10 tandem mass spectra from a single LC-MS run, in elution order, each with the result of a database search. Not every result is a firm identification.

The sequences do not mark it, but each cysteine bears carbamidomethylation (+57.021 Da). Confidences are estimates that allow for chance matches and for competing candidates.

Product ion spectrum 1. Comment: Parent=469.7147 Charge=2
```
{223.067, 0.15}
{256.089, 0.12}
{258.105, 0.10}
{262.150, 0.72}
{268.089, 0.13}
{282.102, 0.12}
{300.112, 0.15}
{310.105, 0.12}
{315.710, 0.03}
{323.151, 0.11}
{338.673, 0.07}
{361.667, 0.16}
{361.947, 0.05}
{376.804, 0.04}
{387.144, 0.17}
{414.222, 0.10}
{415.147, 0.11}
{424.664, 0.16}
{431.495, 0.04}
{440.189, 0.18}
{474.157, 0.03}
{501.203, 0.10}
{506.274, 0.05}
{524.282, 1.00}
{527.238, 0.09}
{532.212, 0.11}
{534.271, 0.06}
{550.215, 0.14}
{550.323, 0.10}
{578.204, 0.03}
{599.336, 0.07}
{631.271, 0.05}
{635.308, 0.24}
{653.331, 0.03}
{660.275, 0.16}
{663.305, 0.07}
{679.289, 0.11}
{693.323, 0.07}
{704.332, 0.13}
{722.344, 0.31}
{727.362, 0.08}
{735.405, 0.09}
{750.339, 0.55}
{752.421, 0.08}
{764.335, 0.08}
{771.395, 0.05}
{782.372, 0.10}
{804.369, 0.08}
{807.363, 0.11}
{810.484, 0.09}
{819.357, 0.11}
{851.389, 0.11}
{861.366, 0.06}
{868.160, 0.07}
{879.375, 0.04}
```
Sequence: SES(-18.01)EYVSR
Chance of being right: 0.60
Next best: SESE(-18.01)YVSR - 0.25
These differ only in where the modification sits.
From protein: Iron complex outermembrane recepter protein (SAMN05444388_11291, A0A1M5TY00)
Fragment matches for the first candidate:
a3 258.105
y2 262.150
b3-H2O 268.089
b4 415.147
y4-H2O 506.274
y4 524.282
a5 550.215
b5 578.204
y5-H2O 635.308
y5 653.331
y6-H2O 704.332
y6 722.344
y7 851.389

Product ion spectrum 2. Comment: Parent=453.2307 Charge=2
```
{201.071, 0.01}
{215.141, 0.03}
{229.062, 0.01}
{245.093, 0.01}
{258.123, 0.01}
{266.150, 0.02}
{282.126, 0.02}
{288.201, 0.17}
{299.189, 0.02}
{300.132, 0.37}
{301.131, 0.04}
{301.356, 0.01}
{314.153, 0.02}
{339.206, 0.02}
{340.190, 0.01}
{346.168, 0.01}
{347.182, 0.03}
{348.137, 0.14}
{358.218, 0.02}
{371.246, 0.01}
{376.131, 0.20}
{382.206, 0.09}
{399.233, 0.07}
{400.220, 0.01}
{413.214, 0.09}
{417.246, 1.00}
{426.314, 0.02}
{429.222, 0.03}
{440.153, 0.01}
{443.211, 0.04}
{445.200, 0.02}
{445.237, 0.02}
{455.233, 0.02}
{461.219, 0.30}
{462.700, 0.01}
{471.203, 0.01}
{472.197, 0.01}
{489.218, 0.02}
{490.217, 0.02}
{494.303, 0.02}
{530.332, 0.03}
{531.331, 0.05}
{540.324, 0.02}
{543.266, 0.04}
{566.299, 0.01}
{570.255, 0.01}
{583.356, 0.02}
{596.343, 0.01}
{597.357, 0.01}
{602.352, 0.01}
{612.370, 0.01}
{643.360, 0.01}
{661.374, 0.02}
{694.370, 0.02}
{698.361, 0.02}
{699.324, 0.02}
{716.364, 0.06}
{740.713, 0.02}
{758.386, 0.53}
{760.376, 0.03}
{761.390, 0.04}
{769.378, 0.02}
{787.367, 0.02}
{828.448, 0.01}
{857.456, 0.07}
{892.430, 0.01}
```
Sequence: FN(-17.03)MIEIR
Chance of being right: 0.70
Fragment matches:
b2 245.093
y2 288.201
a3 348.137
b3 376.131
y3-H2O 399.233
y3-NH3 400.220
y3 417.246
a4 461.219
b4-H2O 471.203
b4-NH3 472.197
b4 489.218
y4 530.332
y5-H2O 643.360
y5 661.374
y6 758.386

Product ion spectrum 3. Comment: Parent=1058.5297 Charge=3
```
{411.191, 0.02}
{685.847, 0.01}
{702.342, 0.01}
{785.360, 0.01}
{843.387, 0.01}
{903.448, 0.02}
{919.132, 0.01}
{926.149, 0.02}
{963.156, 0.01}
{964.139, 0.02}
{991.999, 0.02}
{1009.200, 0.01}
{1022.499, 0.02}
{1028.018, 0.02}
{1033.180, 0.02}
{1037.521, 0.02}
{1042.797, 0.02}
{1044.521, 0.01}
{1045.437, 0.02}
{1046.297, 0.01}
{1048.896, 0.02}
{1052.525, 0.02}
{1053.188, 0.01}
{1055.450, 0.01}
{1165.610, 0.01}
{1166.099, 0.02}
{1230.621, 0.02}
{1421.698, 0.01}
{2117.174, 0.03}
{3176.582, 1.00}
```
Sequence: VWDANKELYASN(+0.98)ALQTTHNLSAQGNLGEK
Chance of being right: 0.20
Next best: VWDANKELYASNALQ(+0.98)TTHNLSAQGNLGEK - 0.15; VWDANKELYASNALQTTHNLSAQGNLGEK isolated at M+1 - 0.15
Fragment matches for the first candidate:
b7 843.387
y9 903.448
b18 2+ 1022.499
y20 2+ 1028.018
precursor-H2O 3+ 1052.525
y22 2+ 1166.099
y23 2+ 1230.621

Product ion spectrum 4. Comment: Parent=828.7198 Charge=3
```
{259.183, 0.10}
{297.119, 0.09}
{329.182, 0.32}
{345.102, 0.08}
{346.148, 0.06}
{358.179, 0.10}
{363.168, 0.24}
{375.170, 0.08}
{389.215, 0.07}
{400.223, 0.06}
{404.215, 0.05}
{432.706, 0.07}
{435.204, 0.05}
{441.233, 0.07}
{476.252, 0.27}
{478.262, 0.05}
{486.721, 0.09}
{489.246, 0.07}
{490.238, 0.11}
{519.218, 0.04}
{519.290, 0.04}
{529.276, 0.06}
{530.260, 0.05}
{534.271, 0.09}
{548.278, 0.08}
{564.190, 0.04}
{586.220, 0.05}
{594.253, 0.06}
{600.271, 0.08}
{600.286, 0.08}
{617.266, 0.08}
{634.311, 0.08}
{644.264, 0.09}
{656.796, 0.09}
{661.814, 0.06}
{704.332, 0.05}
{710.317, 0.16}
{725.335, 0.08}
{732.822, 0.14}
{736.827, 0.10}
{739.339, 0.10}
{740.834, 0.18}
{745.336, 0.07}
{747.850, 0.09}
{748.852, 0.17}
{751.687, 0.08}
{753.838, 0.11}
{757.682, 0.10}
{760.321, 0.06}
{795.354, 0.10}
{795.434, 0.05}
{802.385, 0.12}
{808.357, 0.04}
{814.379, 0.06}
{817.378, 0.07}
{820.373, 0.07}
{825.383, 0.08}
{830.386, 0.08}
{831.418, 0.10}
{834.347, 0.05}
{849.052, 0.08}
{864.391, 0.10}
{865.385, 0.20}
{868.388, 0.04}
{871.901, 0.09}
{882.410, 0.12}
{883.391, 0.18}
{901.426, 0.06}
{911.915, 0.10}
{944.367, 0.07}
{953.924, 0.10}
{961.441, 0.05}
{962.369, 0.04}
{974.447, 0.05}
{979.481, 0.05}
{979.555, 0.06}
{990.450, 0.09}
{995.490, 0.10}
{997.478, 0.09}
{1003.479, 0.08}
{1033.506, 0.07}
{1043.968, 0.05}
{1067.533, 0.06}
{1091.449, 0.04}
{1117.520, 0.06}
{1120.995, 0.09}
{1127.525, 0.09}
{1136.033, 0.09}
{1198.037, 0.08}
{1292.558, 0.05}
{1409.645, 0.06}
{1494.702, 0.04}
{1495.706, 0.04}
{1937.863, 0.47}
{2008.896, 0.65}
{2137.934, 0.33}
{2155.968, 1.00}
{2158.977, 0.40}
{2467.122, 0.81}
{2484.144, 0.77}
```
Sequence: TNIFADDNVSS(-18.01)SNAALGTYASNNR
Chance of being right: 0.15
Next best: TNIFADDNVSSS(-18.01)NAALGTYASNNR - 0.15; TNIFADDNVS(-18.01)SSNAALGTYASNNR - 0.05
These differ only in where the modification sits.
Fragment matches for the first candidate:
b3 329.182
int DDN 345.102
y8-H2O 2+ 432.706
b4 476.252
y9-H2O 2+ 489.246
y4 490.238
b5-H2O 529.276
b5-NH3 530.260
y14 2+ 704.332
y15-NH3 2+ 739.339
y15 2+ 747.850
b7-NH3 760.321
y7-NH3 808.357
y7 825.383
y8-H2O 864.391
y8-NH3 865.385
y8 882.410
y18 2+ 911.915
b9 990.450
y9 995.490
y15 1494.702
y15 iso1 1495.706
y19 1937.863
y20 2008.896
y21-H2O 2137.934
y21 2155.968
precursor 2484.144

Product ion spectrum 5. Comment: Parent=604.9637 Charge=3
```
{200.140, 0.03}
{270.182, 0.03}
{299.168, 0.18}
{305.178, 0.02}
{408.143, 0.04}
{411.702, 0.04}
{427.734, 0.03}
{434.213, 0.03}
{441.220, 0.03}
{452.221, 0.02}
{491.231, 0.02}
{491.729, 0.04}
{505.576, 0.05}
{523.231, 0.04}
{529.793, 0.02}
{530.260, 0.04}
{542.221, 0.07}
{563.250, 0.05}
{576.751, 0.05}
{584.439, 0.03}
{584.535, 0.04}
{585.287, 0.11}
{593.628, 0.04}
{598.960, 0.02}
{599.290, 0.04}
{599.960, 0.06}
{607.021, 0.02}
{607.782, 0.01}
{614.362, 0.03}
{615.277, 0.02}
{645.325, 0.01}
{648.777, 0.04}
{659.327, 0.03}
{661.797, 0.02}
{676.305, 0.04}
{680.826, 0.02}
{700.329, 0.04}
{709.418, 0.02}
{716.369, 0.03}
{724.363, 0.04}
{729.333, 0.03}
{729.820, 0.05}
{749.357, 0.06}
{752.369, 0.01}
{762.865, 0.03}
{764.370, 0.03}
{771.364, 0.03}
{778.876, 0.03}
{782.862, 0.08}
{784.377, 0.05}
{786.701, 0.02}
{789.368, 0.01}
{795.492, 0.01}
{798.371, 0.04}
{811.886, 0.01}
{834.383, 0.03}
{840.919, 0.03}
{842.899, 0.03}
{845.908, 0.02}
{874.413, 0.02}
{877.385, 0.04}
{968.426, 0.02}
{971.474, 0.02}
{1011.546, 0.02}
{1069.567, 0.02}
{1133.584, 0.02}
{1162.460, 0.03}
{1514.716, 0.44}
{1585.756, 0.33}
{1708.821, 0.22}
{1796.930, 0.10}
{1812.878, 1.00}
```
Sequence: not identified

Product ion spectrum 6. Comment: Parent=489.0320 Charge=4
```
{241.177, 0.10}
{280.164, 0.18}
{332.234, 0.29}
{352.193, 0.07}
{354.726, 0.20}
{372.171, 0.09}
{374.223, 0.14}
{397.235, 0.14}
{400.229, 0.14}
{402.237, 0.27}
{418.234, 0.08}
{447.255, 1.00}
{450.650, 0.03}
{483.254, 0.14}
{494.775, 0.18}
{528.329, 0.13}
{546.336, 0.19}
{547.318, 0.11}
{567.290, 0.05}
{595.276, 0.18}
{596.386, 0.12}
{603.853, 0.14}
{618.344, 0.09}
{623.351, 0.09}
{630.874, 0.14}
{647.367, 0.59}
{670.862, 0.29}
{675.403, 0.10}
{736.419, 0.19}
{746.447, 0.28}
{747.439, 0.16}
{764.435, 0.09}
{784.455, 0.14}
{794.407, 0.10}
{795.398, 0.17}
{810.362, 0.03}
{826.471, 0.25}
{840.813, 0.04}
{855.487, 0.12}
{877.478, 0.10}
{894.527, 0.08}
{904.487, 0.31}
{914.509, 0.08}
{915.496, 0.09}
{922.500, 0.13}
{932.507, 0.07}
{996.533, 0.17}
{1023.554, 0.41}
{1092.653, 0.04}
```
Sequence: AITTILHGLTGEVTVN(+0.98)GKK
Chance of being right: 0.85
Mods: deamidation on N16; Error: +2.4 ppm; Share of listed intensity explained: 32%; Backbone bonds with an ion: 6 of 18; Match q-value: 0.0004; From protein: Copper-containing nitrite reductase (SAMN05444388_105164, A0A1M5NZE9)
Fragment matches:
y3 332.234
y4 447.255
y6 647.367
y13 2+ 670.862
y7 746.447
y9-H2O 914.509
y9-NH3 915.496
y9 932.507

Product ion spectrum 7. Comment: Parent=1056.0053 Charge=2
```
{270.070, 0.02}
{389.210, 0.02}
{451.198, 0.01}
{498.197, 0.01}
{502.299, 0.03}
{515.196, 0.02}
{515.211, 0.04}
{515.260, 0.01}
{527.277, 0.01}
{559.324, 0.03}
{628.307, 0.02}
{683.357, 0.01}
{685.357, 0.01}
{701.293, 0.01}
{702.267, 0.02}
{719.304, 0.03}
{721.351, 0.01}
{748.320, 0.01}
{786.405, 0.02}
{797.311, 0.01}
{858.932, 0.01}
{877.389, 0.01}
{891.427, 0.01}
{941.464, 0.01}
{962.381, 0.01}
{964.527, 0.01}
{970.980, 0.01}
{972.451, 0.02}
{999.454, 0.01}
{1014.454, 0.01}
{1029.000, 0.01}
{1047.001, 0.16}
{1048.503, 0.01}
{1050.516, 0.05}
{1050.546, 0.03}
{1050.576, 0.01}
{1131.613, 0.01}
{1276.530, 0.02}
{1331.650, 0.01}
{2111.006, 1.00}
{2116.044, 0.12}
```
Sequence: LGDNN(+0.98)GFGGEVSYQLGLNQK
Chance of being right: 0.80
Next best: LGDN(+0.98)NGFGGEVSYQLGLNQK - 0.10
These differ only in where the modification sits.
Fragment matches for the first candidate:
y3 389.210
y4 502.299
b5 515.211
y5 559.324
b7-H2O 701.293
b7-NH3 702.267
b7 719.304
b10 962.381
y19 2+ 999.454
precursor-H2O 2+ 1047.001
y9 1050.546
y10-H2O 1131.613
precursor 2111.006

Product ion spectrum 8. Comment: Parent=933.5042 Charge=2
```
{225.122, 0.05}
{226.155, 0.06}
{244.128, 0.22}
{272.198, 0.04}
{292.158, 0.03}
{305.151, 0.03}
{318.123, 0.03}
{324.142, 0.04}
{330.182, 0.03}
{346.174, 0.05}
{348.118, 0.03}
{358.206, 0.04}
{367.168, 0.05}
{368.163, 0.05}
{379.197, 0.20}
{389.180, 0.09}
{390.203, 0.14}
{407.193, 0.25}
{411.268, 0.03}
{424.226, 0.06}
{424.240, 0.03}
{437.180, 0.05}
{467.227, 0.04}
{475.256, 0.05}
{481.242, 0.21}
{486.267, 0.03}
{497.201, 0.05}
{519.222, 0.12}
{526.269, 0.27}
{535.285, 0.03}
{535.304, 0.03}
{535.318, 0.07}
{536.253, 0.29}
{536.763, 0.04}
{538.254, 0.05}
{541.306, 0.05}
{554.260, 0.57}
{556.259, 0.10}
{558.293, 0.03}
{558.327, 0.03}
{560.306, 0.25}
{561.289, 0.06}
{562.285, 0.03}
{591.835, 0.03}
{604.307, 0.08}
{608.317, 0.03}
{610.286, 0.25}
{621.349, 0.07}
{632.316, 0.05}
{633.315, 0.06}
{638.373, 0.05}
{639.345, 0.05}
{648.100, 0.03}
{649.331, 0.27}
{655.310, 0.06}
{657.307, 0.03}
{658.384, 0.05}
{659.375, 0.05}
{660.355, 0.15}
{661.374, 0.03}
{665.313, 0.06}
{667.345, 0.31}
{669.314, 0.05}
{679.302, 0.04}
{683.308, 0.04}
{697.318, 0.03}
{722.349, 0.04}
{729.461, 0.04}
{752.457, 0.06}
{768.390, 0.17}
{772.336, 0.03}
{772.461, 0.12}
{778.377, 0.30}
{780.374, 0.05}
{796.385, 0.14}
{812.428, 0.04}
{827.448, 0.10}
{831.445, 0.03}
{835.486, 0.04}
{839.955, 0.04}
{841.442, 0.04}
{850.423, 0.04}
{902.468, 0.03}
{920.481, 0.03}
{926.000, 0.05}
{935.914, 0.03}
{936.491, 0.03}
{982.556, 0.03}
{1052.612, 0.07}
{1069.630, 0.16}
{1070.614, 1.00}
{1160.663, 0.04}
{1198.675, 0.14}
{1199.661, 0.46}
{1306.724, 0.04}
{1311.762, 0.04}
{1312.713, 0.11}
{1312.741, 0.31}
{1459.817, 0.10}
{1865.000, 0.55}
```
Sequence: no confident match

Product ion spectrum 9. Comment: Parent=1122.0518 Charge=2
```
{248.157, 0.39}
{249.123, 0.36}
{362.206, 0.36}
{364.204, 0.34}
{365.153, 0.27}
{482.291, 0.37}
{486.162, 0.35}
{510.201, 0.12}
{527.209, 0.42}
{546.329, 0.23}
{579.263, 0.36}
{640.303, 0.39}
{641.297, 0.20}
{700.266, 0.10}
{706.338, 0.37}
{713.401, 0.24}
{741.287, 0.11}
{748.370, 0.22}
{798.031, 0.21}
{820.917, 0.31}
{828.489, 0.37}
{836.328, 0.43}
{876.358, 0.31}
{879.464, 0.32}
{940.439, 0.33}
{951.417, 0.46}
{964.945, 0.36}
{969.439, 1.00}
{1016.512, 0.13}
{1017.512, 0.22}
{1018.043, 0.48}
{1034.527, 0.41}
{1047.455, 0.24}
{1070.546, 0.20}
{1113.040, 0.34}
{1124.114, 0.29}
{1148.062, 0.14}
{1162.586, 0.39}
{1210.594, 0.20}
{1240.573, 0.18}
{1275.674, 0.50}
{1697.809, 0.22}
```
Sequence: DFTYIDNVIQMN(+0.98)ELAINTK
Chance of being right: 0.80
Fragment matches:
y3 362.206
y5 546.329
b5 640.303
b8-NH3 951.417
y9-H2O 1016.512
y9 1034.527
y10 1162.586
y11 1275.674

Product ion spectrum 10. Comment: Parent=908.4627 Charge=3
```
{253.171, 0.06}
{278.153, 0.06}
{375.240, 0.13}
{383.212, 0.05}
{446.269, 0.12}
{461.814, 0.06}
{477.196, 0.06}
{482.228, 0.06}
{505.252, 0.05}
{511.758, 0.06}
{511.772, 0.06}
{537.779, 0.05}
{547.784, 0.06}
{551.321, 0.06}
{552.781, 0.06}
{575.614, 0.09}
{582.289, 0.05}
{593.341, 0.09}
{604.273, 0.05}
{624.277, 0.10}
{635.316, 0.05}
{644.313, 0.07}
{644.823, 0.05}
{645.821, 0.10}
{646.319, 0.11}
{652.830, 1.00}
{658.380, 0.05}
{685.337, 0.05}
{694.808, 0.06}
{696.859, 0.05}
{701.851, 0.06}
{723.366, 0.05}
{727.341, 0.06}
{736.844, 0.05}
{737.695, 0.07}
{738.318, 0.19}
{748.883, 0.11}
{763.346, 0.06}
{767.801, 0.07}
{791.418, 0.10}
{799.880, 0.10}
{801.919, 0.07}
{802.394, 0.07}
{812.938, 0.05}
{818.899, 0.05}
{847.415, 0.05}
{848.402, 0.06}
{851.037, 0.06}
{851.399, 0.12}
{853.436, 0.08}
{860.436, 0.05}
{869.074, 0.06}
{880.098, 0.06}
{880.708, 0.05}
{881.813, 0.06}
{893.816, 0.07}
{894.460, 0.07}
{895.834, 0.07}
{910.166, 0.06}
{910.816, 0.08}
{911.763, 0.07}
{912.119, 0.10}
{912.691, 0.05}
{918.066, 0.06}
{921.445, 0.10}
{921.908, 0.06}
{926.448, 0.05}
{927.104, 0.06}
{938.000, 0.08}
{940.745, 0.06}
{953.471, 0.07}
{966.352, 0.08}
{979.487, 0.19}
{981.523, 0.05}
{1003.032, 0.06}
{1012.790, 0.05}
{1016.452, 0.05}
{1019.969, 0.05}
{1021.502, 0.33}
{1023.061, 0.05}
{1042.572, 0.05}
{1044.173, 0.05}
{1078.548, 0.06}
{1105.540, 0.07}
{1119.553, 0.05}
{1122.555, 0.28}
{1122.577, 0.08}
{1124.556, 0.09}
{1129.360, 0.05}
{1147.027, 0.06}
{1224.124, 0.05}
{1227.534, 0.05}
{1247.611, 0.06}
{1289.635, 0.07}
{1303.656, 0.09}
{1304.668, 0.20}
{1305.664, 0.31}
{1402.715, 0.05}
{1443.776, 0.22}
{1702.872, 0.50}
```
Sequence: YITDMGGIAVTPSIPEVQ(+0.98)QEFASLR
Chance of being right: 0.50
Next best: YITDMGGIAVTPSIPEVQQ(+0.98)EFASLR - 0.45
These differ only in where the modification sits.
From protein: Ferritin (SAMN05444388_109126, A0A1M5S586)
Fragment matches for the first candidate:
y3 375.240
y4 446.269
y5 593.341
b5 624.277
y11-NH3 2+ 644.313
y11 2+ 652.830
b7 738.318
b8 851.399
y8 979.487
b10 1021.502
y9 1078.548
b11 1122.555
y23 2+ 1224.124
y11 1304.668
y11 iso1 1305.664
y15 1702.872

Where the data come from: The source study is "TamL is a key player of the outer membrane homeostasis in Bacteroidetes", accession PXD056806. The sample originates from Flavobacterium johnsoniae. Sample conditions: medium: CYE medium. Digested with trypsin. Measured on timsTOF Pro.